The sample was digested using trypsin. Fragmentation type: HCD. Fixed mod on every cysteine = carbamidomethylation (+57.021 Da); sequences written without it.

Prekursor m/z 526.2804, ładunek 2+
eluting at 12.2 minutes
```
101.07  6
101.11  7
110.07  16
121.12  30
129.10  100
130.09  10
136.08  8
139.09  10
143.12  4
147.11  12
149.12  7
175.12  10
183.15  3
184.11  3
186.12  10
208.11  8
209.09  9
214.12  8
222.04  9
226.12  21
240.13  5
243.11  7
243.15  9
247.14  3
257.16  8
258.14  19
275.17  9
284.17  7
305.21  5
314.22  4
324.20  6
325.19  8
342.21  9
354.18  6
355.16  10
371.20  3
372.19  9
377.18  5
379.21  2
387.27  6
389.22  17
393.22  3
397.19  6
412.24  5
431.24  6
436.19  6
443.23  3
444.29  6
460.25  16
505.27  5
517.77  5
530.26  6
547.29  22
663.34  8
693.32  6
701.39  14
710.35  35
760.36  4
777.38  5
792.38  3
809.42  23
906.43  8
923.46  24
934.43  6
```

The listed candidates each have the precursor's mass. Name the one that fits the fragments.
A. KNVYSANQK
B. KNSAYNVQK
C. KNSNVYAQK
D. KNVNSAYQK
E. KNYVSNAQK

A, sequence KNVYSANQK. How many b and y ions does each candidate match? 13 for A, 6 for B, 6 for C, 8 for D and 9 for E.

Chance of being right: 99%
Assignments: 101.07 (Q immonium); 101.11 (a1); 129.10 (y1-H2O); 130.09 (y1-NH3); 136.08 (Y immonium); 147.11 (y1); 186.12 (internal NV-CO); 214.12 (internal NV); 226.12 (b2-NH3); 243.11 (internal NQ); 243.15 (b2); 257.16 (y2-H2O); 258.14 (y2-NH3); 275.17 (y2); 314.22 (a3); 324.20 (b3-H2O); 325.19 (b3-NH3); 342.21 (b3); 371.20 (y3-H2O); 372.19 (y3-NH3); 377.18 (internal NVY); 389.22 (y3); 443.23 (y4-NH3); 460.25 (y4); 505.27 (b4); 517.77 (parent-NH3++); 530.26 (y5-NH3); 547.29 (y5); 663.34 (b6); 693.32 (y6-NH3); 710.35 (y6); 760.36 (b7-NH3); 777.38 (b7); 792.38 (y7-NH3); 809.42 (y7); 906.43 (y8-NH3); 923.46 (y8)